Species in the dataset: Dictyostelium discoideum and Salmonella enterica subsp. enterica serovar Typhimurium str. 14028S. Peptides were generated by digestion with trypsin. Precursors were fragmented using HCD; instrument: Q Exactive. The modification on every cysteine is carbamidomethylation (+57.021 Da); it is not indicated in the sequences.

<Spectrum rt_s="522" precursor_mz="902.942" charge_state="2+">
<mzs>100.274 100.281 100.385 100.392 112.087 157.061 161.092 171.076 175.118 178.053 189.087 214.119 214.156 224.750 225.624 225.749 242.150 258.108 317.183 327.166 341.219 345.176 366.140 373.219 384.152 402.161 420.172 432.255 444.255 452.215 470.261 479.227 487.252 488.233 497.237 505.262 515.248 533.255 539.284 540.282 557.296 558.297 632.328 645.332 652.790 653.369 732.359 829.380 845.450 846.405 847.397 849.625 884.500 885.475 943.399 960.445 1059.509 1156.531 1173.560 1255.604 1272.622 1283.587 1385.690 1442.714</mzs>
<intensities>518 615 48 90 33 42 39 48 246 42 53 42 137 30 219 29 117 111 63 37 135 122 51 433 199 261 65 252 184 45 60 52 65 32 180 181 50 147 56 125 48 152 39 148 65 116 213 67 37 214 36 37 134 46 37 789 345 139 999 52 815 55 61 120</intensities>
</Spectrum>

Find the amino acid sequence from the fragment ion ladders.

The precursor at m/z 902.942, charge 2+, has a neutral mass of 1803.869 Da.

The y series is read from the C-terminus and starts from water plus a proton (19.018):
y1 175.118: +156.100 = R
y3 373.219: +198.101 = maybe P + T; order not shown
y4 444.255: +71.036 = A
y5 558.297: +114.042 = N
y6 645.332: +87.035 = S
y7 732.359: +87.027 = S
y8 846.405: +114.046 = N
y9 960.445: +114.040 = N
y10 1059.509: +99.064 = V
y11 1173.560: +114.051 = N
y12 1272.622: +99.062 = V
y13 1385.690: +113.068 = L/I
y14 1442.714: +57.024 = G
Last y -> MH+ (whole peptide): 362.16 = a gap that this step does not resolve

For the b series, read from the N-terminus and start from a proton (1.007):
b2 189.087: +188.080 = maybe G + M, or S + T; order not shown
b 420.172: +231.085 = maybe A + C(+57.02); order not shown
b 533.255: +113.083 = L/I
b 632.328: +99.073 = V

b 189.087 plus y 1442.714 differs from the neutral mass plus two protons by 174.08 = perhaps S + S

These steps get as far as {188.080}{174.08}GLVNVNNSSNA{198.101}R, leaving the gaps open. L is written for L/I.

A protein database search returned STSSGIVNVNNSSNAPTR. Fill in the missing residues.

The gap of 188.080 is ST, calculated 188.080.
The gap of 174.08 is SS, calculated 174.064.
The gap of 198.101 is PT, calculated 198.100.
The peptide's calculated mass is 1803.871 Da.

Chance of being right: 99%
Peak annotations:
175.118 y1
373.219 y3
444.255 y4
558.297 y5
645.332 y6
732.359 y7
846.405 y8
960.445 y9
1059.509 y10
1173.560 y11
1272.622 y12
1385.690 y13
1442.714 y14
189.087 b2
420.172 b5
533.255 b6
632.328 b7
540.282 y5-H2O
829.380 y8-NH3
1156.531 y11-NH3
1255.604 y12-NH3
171.076 b2-H2O
258.108 b3-H2O
402.161 b5-H2O
515.248 b6-H2O
161.092 a2
505.262 a6
214.119 internal VN
345.176 internal SSGI
112.087 imm(R-NH3)